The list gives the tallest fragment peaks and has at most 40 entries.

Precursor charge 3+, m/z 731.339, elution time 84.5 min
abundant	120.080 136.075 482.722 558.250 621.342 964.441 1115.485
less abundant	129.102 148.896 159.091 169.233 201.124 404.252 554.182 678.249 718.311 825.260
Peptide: NKQEM(+15.99)AFYSLPEFEEWK
Posterior probability: 60%
Alternative assignments: other - 40%
Fragment matches: {"120.080": "immonium F", "129.102": "y1-H2O", "136.075": "immonium Y", "159.091": "immonium W", "201.124": "int(SL)", "482.722": "y7²⁺", "558.250": "b9²⁺", "718.311": "b6", "964.441": "y7", "1115.485": "b9"}

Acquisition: The sample was prepared from Homo sapiens. Sample conditions: strain: HaCaT; material: keratinocyte cell lysate; medium: DMEM with 10% fetal bovine serum. The peptides result from digestion with trypsin. The measurements used Orbitrap Fusion as the mass spectrometer and HCD for fragmentation.